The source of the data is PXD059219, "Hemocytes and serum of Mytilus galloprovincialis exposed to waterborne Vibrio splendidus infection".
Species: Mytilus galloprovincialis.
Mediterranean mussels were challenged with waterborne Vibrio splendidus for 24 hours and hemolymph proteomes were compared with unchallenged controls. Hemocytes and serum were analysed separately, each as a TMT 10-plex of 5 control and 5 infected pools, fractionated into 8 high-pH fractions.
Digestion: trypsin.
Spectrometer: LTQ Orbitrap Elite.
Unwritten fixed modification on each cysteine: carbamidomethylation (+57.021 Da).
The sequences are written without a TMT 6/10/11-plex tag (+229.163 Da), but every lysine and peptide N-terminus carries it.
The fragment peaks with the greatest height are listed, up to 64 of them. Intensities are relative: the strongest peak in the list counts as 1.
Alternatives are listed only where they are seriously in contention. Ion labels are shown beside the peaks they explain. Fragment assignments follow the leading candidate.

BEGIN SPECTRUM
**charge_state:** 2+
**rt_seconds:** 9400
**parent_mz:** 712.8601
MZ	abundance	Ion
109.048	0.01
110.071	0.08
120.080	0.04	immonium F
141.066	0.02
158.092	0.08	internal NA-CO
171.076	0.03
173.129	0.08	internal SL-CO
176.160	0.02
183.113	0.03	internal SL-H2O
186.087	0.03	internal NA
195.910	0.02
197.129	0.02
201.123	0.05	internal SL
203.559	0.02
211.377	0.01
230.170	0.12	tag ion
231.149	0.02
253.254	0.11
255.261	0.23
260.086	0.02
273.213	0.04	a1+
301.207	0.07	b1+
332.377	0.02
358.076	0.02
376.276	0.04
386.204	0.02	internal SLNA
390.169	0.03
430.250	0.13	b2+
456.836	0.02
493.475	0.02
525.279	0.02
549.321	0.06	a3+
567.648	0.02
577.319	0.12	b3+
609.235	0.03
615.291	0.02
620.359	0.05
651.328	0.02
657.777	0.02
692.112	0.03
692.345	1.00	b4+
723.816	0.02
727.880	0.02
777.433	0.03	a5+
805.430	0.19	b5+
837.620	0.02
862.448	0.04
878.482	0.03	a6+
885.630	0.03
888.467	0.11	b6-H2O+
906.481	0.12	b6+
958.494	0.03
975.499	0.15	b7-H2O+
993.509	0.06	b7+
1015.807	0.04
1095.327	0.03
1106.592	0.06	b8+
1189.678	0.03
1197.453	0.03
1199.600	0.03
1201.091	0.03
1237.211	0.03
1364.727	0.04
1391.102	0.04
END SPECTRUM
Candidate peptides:
1. AEFDLTSLNAD, probability 0.99
Molecular formula: C59[13C]4H98N13[15N]O23
Bonds covered: 8 of 10
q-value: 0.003
Specificity: one end was not made by the enzyme
Residues the ladder does not order: N9-D11